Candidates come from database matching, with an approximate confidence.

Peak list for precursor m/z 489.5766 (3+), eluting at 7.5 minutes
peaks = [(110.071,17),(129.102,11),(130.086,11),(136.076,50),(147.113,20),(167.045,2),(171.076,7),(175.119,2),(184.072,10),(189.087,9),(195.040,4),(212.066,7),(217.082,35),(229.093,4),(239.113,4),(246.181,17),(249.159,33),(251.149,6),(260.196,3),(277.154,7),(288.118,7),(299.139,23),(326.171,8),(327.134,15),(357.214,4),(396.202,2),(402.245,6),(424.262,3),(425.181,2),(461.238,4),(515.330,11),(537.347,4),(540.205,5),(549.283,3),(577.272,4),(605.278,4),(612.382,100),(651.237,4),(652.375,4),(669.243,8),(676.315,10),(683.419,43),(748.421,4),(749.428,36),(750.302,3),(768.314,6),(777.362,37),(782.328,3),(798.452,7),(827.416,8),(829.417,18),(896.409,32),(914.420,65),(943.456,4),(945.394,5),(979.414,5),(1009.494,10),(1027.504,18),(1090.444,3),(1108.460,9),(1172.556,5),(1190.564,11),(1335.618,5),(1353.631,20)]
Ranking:
1. IYYIHTADDEVK (0.99)
PTMs: none
Formula: C67H99N15O22
Calculated mass: 1465.7089 Da
Precursor mass error: -0.6 ppm
Backbone bonds with an ion: 9 of 11
Observed mass: 1465.708 Da
Labelled peaks: 147.113 (y1), 246.181 (y2), 605.278 (y5), 676.315 (y6), 777.362 (y7), 914.420 (y8), 1027.504 (y9), 1190.564 (y10), 1353.631 (y11), 277.154 (b2), 129.102 (y1-H2O), 130.086 (y1-NH3), 357.214 (y3-H2O), 896.409 (y8-H2O), 1009.494 (y9-H2O), 1172.556 (y10-H2O), 1335.618 (y11-H2O), 249.159 (a2), 239.113 (internal HT), 251.149 (internal IH), 288.118 (internal TAD), 299.139 (internal YY-CO), 327.134 (internal YY), 425.181 (internal HTAD), 577.272 (internal YYIH), 110.071 (immonium H), 136.076 (immonium Y)

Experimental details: enzyme=trypsin. The mass spectrometer used for acquisition was Orbitrap Fusion Lumos.